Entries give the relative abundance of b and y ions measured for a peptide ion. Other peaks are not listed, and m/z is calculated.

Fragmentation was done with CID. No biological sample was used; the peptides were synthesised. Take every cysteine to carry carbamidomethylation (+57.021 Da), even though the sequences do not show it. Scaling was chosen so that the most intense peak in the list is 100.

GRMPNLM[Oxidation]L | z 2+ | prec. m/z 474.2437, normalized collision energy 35
214.130 : 2 <b2>
278.637 : 1 <b5++>
279.137 : 25 <y2>
335.179 : 1 <b6++>
345.170 : 6 <b3>
392.221 : 15 <y3>
408.696 : 100 <b7++>
442.223 : 40 <b4>
445.733 : 12 <y7++>
506.264 : 1 <y4>
556.266 : 8 <b5>
603.317 : 6 <y5>
669.350 : 25 <b6>
734.358 : 4 <y6>
816.385 : 11 <b7>

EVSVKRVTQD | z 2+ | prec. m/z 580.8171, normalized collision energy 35
229.118 : 4 <b2>
262.103 : 6 <y2>
309.664 : 1 <y5++>
316.150 : 3 <b3>
363.151 : 5 <y3>
373.711 : 7 <y6++>
415.219 : 3 <b4>
423.246 : 10 <y7++>
450.269 : 6 <b8++>
462.219 : 2 <y4>
466.762 : 100 <y8++>
514.298 : 56 <b9++>
516.296 : 55 <y9++>
543.314 : 6 <b5>
618.321 : 28 <y5>
699.415 : 6 <b6>
746.416 : 42 <y6>
798.483 : 14 <b7>
845.484 : 11 <y7>
899.531 : 14 <b8>
932.516 : 31 <y8>

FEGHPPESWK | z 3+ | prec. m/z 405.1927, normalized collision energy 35
277.118 : 15 <b2>
323.663 : 3 <y5++>
333.192 : 10 <y2>
334.140 : 3 <b3>
372.190 : 45 <y6++>
420.224 : 1 <y3>
441.193 : 3 <b8++>
469.230 : 100 <y8++>
471.199 : 9 <b4>
534.233 : 28 <b9++>
646.320 : 3 <y5>
743.372 : 22 <y6>

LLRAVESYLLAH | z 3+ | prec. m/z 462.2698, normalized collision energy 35
156.077 : 11 <y1>
170.603 : 2 <y3++>
227.175 : 20 <b2>
227.660 : 2 <b4++>
277.195 : 7 <b5++>
308.676 : 10 <y5++>
340.198 : 54 <y3>
341.716 : 27 <b6++>
352.192 : 21 <y6++>
383.277 : 5 <b3>
385.232 : 17 <b7++>
416.714 : 6 <y7++>
453.282 : 100 <y4>
454.314 : 20 <b4>
466.764 : 4 <b8++>
523.306 : 15 <b9++>
553.382 : 10 <b5>
579.848 : 13 <b10++>
615.366 : 4 <b11++>
616.345 : 18 <y5>
636.359 : 4 <y11++>
682.425 : 20 <b6>
703.377 : 22 <y6>
769.457 : 11 <b7>
832.420 : 3 <y7>
932.520 : 7 <b8>

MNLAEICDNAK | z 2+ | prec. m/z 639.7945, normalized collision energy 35
218.150 : 4 <y2>
246.091 : 36 <b2>
332.193 : 6 <y3>
359.175 : 42 <b3>
360.671 : 3 <y6++>
430.212 : 23 <b4>
447.220 : 14 <y4>
517.253 : 14 <y9++>
559.254 : 24 <b5>
574.274 : 9 <y10++>
607.250 : 71 <y5>
672.339 : 18 <b6>
720.334 : 73 <y6>
832.369 : 5 <b7>
849.377 : 100 <y7>
920.414 : 100 <y8>
947.396 : 6 <b8>
1033.498 : 50 <y9>
1061.439 : 2 <b9>
1132.476 : 6 <b10>
1147.541 : 7 <y10>

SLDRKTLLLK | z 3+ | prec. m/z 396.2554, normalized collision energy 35
130.602 : 14 <y2++>
147.113 : 25 <y1>
187.144 : 25 <y3++>
243.686 : 11 <y4++>
260.197 : 14 <y2>
294.210 : 21 <y5++>
300.677 : 4 <b5++>
351.201 : 18 <b6++>
358.257 : 54 <y6++>
373.281 : 57 <y3>
407.743 : 11 <b7++>
436.308 : 4 <y7++>
464.285 : 25 <b8++>
472.251 : 100 <b4>
486.365 : 68 <y4>
493.821 : 7 <y8++>
520.827 : 29 <b9++>
550.364 : 7 <y9++>
587.413 : 50 <y5>
600.346 : 79 <b5>

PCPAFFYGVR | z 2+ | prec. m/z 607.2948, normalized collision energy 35
258.091 : 25 <b2>
426.181 : 2 <b4>
478.753 : 4 <y8++>
494.272 : 1 <y4>
558.768 : 9 <y9++>
573.249 : 2 <b5>
641.341 : 4 <y5>
788.409 : 4 <y6>
859.446 : 2 <y7>
956.499 : 100 <y8>

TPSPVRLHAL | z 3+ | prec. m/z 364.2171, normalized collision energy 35
132.102 : 5 <y1>
199.108 : 14 <b2>
203.139 : 5 <y2>
305.195 : 1 <y5++>
354.729 : 6 <y6++>
403.256 : 15 <y7++>
444.756 : 15 <b8++>
446.772 : 80 <y8++>
480.275 : 30 <b9++>
495.298 : 100 <y9++>
805.504 : 2 <y7>

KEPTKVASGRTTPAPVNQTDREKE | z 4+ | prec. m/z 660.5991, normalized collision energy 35
258.145 : 1 <b2>
281.153 : 2 <y4++>
475.600 : 2 <b14+++>
507.951 : 3 <b15+++>
510.241 : 3 <y8++>
540.974 : 2 <b16+++>
561.299 : 2 <y4>
578.988 : 2 <b17+++>
584.340 : 5 <b5>
600.306 : 2 <y16+++>
608.302 : 3 <y10++>
621.674 : 4 <b18+++>
628.852 : 11 <b12++>
652.996 : 2 <y18+++>
676.326 : 2 <y5>
683.409 : 1 <b6>
686.019 : 2 <y19+++>
692.347 : 1 <y12++>
712.896 : 21 <b14++>
728.717 : 5 <y20+++>
745.733 : 8 <b21+++>
777.374 : 7 <y6>
788.747 : 19 <b22+++>
793.394 : 2 <y14++>
794.751 : 100 <y22+++>
810.957 : 9 <b16++>
837.765 : 15 <y23+++>
841.478 : 1 <b8>
867.979 : 4 <b17++>
905.432 : 3 <y7>
943.472 : 2 <y17++>
978.990 : 5 <y18++>
1019.475 : 5 <y8>
1028.525 : 4 <y19++>
1040.045 : 3 <b20++>
1054.600 : 2 <b10>
1092.572 : 1 <y20++>
1118.544 : 2 <y9>

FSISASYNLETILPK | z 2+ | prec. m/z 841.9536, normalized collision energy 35
244.166 : 13 <y2>
348.192 : 1 <b3>
357.250 : 55 <y3>
407.258 : 1 <y7++>
435.224 : 5 <b4>
470.334 : 13 <y4>
506.261 : 4 <b5>
571.381 : 26 <y5>
589.327 : 2 <y10++>
593.293 : 3 <b6>
668.361 : 3 <y12++>
700.424 : 26 <y6>
724.903 : 19 <y13++>
756.356 : 3 <b7>
768.419 : 3 <y14++>
813.508 : 22 <y7>
870.399 : 2 <b8>
927.551 : 44 <y8>
983.483 : 8 <b9>
1090.614 : 43 <y9>
1112.526 : 8 <b10>
1177.646 : 100 <y10>
1213.573 : 4 <b11>
1248.683 : 35 <y11>
1326.658 : 24 <b12>
1335.715 : 44 <y12>
1439.742 : 27 <b13>
1448.800 : 2 <y13>
1535.832 : 1 <y14>
1536.794 : 1 <b14>

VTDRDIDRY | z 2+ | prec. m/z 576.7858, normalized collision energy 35
182.081 : 10 <y1>
201.123 : 4 <b2>
236.629 : 2 <b4++>
283.650 : 3 <y4++>
294.143 : 2 <b5++>
338.182 : 100 <y2>
341.164 : 2 <y5++>
350.685 : 2 <b6++>
408.198 : 6 <b7++>
419.214 : 83 <y6++>
453.209 : 8 <y3>
472.251 : 19 <b4>
476.728 : 21 <y7++>
486.249 : 89 <b8++>
527.252 : 8 <y8++>
566.293 : 60 <y4>
587.278 : 43 <b5>
681.320 : 11 <y5>
700.362 : 8 <b6>
815.389 : 97 <b7>
952.448 : 2 <y7>
971.490 : 9 <b8>

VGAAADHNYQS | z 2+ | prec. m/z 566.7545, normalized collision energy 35
228.134 : 2 <b3>
234.108 : 3 <y2>
299.171 : 2 <b4>
370.208 : 2 <b5>
450.204 : 8 <b9++>
485.235 : 2 <b6>
488.710 : 2 <y9++>
514.233 : 100 <b10++>
622.294 : 2 <b7>
648.274 : 1 <y5>
736.337 : 3 <b8>
763.301 : 4 <y6>
834.338 : 5 <y7>
899.401 : 18 <b9>
905.375 : 2 <y8>
1027.459 : 1 <b10>